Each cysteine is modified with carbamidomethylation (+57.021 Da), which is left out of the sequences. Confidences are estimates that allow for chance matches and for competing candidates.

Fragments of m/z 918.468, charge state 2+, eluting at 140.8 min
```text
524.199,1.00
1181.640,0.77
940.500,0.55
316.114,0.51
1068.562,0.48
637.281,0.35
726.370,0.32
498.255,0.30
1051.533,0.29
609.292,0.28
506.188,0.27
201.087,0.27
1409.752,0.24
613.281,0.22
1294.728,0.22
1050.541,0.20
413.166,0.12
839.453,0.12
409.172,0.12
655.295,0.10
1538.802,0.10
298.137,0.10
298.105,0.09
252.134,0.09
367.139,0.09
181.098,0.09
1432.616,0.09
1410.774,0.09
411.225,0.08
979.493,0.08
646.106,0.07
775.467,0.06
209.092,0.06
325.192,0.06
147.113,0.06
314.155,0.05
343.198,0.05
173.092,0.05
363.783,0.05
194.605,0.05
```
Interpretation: EPAEDILQTLLDSTYK (0.99)
Molecular formula: C81H130N18O30; Intensity explained: 83%; Bonds covered: 12 of 15; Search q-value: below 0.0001; Source protein: Lanosterol 14-alpha demethylase (Cyp51a1, Q8K0C4); Protein positions: 276-291; Organism: Mus musculus; Order not fixed by the main ion series: E1-A3, T14-Y15
Matched peaks: 147.113: y1; 173.092: internal-AE-CO; 201.087: internal-AE; 209.092: b2-H2O; 298.105: internal-AED-H2O; 298.137: b3; 316.114: internal-AED; 343.198: internal-LQT; 409.172: b4-H2O; 411.225: y3; 413.166: internal-PAED; 498.255: y4; 524.199: b5-H2O; 613.281: y5; 637.281: b6-H2O; 655.295: b6; 726.370: y6; 839.453: y7; 940.500: y8; 1050.541: y9-H2O; 1051.533: y9-NH3; 1068.562: y9; 1181.640: y10; 1294.728: y11; 1409.752: y12; 1538.802: y13

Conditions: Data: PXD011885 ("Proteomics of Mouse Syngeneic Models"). The sample under study is from Mus musculus. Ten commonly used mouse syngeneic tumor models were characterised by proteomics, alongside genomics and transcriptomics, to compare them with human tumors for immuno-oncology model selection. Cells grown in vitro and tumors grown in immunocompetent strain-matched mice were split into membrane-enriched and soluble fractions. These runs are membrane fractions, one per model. Recorded for this sample: strain: LLCsr; tumor type: lung cancer; extract: membrane-enriched fraction. Proteins were subjected to digestion with trypsin. Instrument and fragmentation method: Q Exactive, HCD.